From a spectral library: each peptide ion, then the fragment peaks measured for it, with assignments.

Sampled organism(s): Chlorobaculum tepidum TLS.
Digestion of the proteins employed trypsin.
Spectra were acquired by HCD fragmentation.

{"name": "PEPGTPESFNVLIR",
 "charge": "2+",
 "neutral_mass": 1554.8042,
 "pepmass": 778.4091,
 "mz": [181.097, 199.108, 200.139, 209.092, 210.124, 212.103, 227.090, 227.103, 228.134, 238.118, 256.129, 262.120, 271.177, 288.203, 309.156, 310.140, 314.135, 322.188, 327.202, 349.151, 360.123, 367.162, 381.177, 384.261, 401.288, 464.213, 482.224, 500.356, 528.798, 537.801, 558.219, 575.246, 579.320, 588.325, 597.373, 607.831, 608.332, 614.398, 656.356, 656.857, 665.361, 665.864, 674.313, 761.466, 787.396, 845.415, 848.498, 881.482, 959.527, 977.541, 987.532, 1015.521, 1056.585, 1057.569, 1074.593, 1131.620, 1175.640, 1214.657, 1232.661, 1285.688, 1312.693, 1329.715, 1330.717, 1441.753],
 "I": [41, 376, 31, 36, 79, 49, 16, 327, 93, 90, 272, 21, 16, 39, 17, 52, 46, 35, 19, 27, 18, 33, 19, 19, 57, 19, 34, 34, 24, 132, 31, 36, 78, 24, 21, 22, 25, 73, 21, 49, 38, 63, 45, 71, 17, 34, 375, 16, 25, 191, 17, 68, 24, 34, 999, 17, 57, 16, 126, 20, 17, 295, 309, 18],
 "label": ["", "a2", "", "b2-H2O", "", "", "", "b2", "", "internal-PGT-H2O", "internal-PGT", "internal-FN", "y2-NH3", "y2", "", "", "internal-PES", "", "internal-NVL", "internal-SFN", "", "", "b4", "y3-NH3", "y3", "b5-H2O", "b5", "y4", "y9-H2O²⁺", "y9²⁺", "", "internal-PESFN", "y10-H2O²⁺", "y10²⁺", "y5-NH3", "y11-H2O²⁺", "y11-H2O²⁺+i", "y5", "y12-H2O²⁺", "", "y12²⁺", "", "internal-PESFNV", "y6", "", "", "y7", "", "y8-H2O", "y8", "", "", "y9-H2O", "y9-NH3", "y9", "", "y10", "y11-H2O", "y11", "", "y12-NH3", "y12", "y12+i", ""]}
Estimated confidence: confident, 99%

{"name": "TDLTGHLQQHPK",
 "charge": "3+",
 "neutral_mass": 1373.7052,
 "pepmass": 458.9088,
 "mz": [187.144, 189.087, 191.118, 195.087, 200.139, 201.123, 203.066, 217.082, 218.150, 219.080, 219.113, 226.155, 235.119, 244.165, 261.156, 296.135, 317.664, 345.203, 351.203, 353.183, 359.239, 362.204, 363.212, 366.148, 381.225, 394.184, 409.219, 426.717, 430.172, 432.235, 444.246, 472.756, 480.246, 488.283, 507.268, 509.282, 523.280, 551.283, 579.823, 586.310, 603.310, 619.330, 620.319, 634.319, 637.339, 665.336, 671.399, 698.318, 699.394, 701.348, 705.357, 742.437, 747.399, 750.426, 769.355, 770.430, 774.401, 802.395, 887.485, 893.448, 915.481, 944.505, 1030.513, 1045.551],
 "I": [101, 453, 639, 173, 79, 222, 68, 450, 176, 138, 239, 265, 92, 999, 67, 180, 102, 72, 350, 110, 71, 114, 111, 75, 225, 73, 111, 95, 90, 72, 359, 212, 146, 102, 133, 104, 409, 479, 305, 263, 107, 102, 109, 622, 439, 82, 241, 447, 184, 93, 485, 143, 77, 422, 380, 99, 78, 97, 121, 70, 114, 167, 71, 100],
 "label": ["", "a2", "y3²⁺", "internal-GH", "", "", "", "b2", "", "", "", "y2-H2O", "internal-HP", "y2", "", "internal-TGH", "", "", "", "", "", "", "y3-H2O", "", "y3", "internal-QQH", "internal-LTGH", "", "", "", "y7²⁺", "y8²⁺", "", "", "internal-HLQQ", "y4", "y9²⁺", "", "y10²⁺", "", "", "", "y5-NH3", "", "y5", "", "", "", "", "", "", "", "", "y6", "", "", "", "", "y7", "", "", "y8", "", "y9"]}
Estimated confidence: confident, 99%

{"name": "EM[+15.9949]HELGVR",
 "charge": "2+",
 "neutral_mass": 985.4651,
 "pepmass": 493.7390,
 "mz": [183.113, 185.092, 186.087, 195.076, 196.060, 207.113, 213.087, 228.098, 257.160, 259.076, 260.139, 267.109, 273.120, 277.086, 288.135, 304.141, 308.124, 314.182, 315.176, 330.141, 331.209, 332.136, 349.149, 350.147, 355.701, 368.137, 389.215, 396.136, 397.220, 402.240, 421.213, 428.262, 429.264, 429.723, 430.231, 443.731, 444.293, 448.182, 452.735, 461.178, 461.737, 484.736, 488.283, 522.645, 525.176, 555.325, 573.335, 610.458, 635.320, 648.306, 649.310, 650.315, 650.931, 695.340, 710.395, 718.383, 720.347, 759.333, 775.406, 785.347, 806.380, 807.384, 808.383, 872.379],
 "I": [111, 159, 227, 109, 102, 151, 115, 98, 93, 112, 98, 184, 115, 100, 113, 113, 109, 115, 96, 97, 464, 201, 111, 182, 819, 97, 186, 141, 151, 122, 139, 195, 392, 102, 122, 256, 683, 121, 885, 238, 255, 415, 212, 96, 129, 169, 999, 96, 244, 112, 121, 144, 107, 107, 788, 97, 155, 116, 104, 154, 108, 146, 210, 236],
 "label": ["", "", "", "", "", "", "b2-CH4SO", "", "y2-NH3", "b2-H2O", "", "", "", "b2", "", "", "", "y3-NH3", "", "", "y3", "", "", "b3-CH4SO", "y6²⁺", "", "", "b3-H2O", "", "", "", "", "", "", "", "", "y4", "", "", "", "", "parent-H2O²⁺", "", "", "b4-H2O", "y5-H2O", "y5", "", "", "", "", "", "", "", "y6", "", "", "", "", "", "", "", "", ""]}
Estimated confidence: confident, 99%

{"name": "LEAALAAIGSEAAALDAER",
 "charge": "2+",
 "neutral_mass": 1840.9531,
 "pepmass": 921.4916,
 "mz": [185.128, 187.145, 197.118, 215.139, 243.134, 256.166, 272.123, 272.174, 314.171, 320.012, 322.079, 323.023, 327.203, 340.187, 353.219, 357.215, 358.826, 368.967, 375.199, 385.208, 411.223, 412.293, 438.236, 440.285, 456.246, 490.228, 527.281, 603.307, 613.844, 640.366, 746.387, 816.422, 823.519, 899.441, 945.467, 975.297, 1002.966, 1013.175, 1032.494, 1089.517, 1202.602, 1273.638, 1344.675, 1345.680, 1349.300, 1457.757, 1458.768],
 "I": [92, 76, 61, 135, 305, 208, 109, 60, 296, 65, 62, 70, 89, 100, 93, 110, 67, 68, 483, 216, 145, 67, 122, 83, 273, 105, 182, 76, 69, 137, 77, 209, 64, 164, 79, 80, 71, 65, 173, 999, 383, 386, 387, 436, 75, 104, 122],
 "label": ["internal-AL", "", "", "a2", "b2", "internal-AAL", "internal-EAA", "", "b3", "", "", "", "internal-AALA", "", "", "a4", "", "", "y3", "b4", "", "", "", "", "", "y4", "", "y5", "", "b7", "", "y8", "", "", "y9", "", "", "", "y10", "y11", "y12", "y13", "y14", "y14+i", "", "y15", "y15+i"]}
Estimated confidence: fairly confident, 90%

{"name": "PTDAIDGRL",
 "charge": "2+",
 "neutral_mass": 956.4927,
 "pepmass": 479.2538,
 "mz": [181.097, 185.128, 187.071, 189.087, 197.103, 199.108, 201.123, 214.130, 217.082, 224.139, 227.066, 229.118, 232.140, 261.156, 270.108, 271.176, 288.119, 288.203, 294.119, 296.124, 300.155, 310.187, 312.130, 314.135, 328.198, 329.157, 330.141, 345.224, 347.167, 355.198, 357.177, 367.161, 373.208, 385.172, 401.205, 413.706, 415.183, 422.712, 425.214, 442.240, 443.225, 460.251, 513.279, 516.231, 531.288, 556.309, 573.336, 627.347, 628.304, 644.372, 646.315, 703.336, 729.352, 741.389, 742.374, 747.362, 757.346, 759.398, 816.419, 826.404, 842.435, 860.446, 860.519, 870.431],
 "I": [47, 14, 25, 20, 47, 189, 15, 26, 76, 13, 17, 15, 244, 13, 23, 51, 102, 17, 19, 117, 38, 19, 80, 256, 16, 11, 18, 815, 66, 16, 44, 12, 14, 122, 13, 16, 12, 45, 39, 12, 43, 306, 19, 17, 149, 15, 217, 19, 26, 716, 243, 17, 53, 16, 44, 232, 30, 858, 52, 17, 77, 999, 13, 79],
 "label": ["b2-H2O", "internal-AI", "internal-DA", "internal-TD-CO", "", "b2", "internal-ID-CO", "internal-GR", "internal-TD", "", "", "internal-ID", "", "", "internal-TDA-H2O", "y2-NH3", "internal-TDA", "y2", "", "b3-H2O", "internal-DAI", "", "", "b3", "y3-NH3", "internal-DGR", "", "y3", "", "", "a4", "b4-H2O", "", "b4", "internal-TDAI", "b8²⁺", "internal-DAID", "", "", "y4-H2O", "y4-NH3", "y4", "", "", "", "y5-NH3", "y5", "y6-NH3", "", "y6", "", "", "", "y7-H2O", "y7-NH3", "", "", "y7", "", "b8", "y8-H2O", "y8", "", ""]}
Estimated confidence: confident, 99%

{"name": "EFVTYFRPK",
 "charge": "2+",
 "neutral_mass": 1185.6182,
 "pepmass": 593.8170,
 "mz": [181.097, 187.144, 197.128, 201.123, 213.087, 215.138, 217.134, 219.149, 226.082, 226.154, 231.112, 237.123, 243.108, 244.165, 246.181, 249.123, 251.121, 259.107, 277.118, 285.009, 287.150, 310.150, 310.211, 338.182, 355.070, 355.703, 356.068, 376.189, 400.268, 406.227, 409.210, 441.213, 486.274, 526.250, 536.801, 547.335, 568.287, 575.338, 582.302, 584.813, 646.376, 683.351, 686.409, 710.398, 724.318, 747.343, 767.421, 775.421, 779.369, 794.418, 811.446, 811.532, 846.414, 876.468, 886.451, 908.413, 910.514, 945.483, 971.542, 972.544, 1055.472, 1072.589, 1100.580, 1101.588],
 "I": [47, 107, 142, 131, 47, 97, 52, 46, 39, 38, 179, 61, 65, 134, 44, 625, 102, 122, 386, 63, 54, 41, 39, 104, 123, 64, 41, 40, 67, 69, 37, 98, 79, 59, 38, 296, 94, 55, 45, 39, 123, 84, 60, 370, 40, 70, 39, 81, 59, 63, 999, 51, 93, 101, 80, 84, 498, 94, 75, 78, 56, 94, 67, 73],
 "label": ["", "", "", "internal-VT", "", "", "", "", "", "y2-H2O", "", "", "", "y2", "", "a2", "", "b2-H2O", "b2", "", "", "", "", "", "", "y5²⁺", "", "b3", "y3", "y6²⁺", "", "", "", "", "", "y4", "internal-TYFR", "", "", "parent-H2O²⁺", "", "", "", "y5", "", "", "", "", "", "y6-NH3", "y6", "", "", "", "", "", "y7", "", "", "", "", "", "", ""]}
Estimated confidence: confident, 99%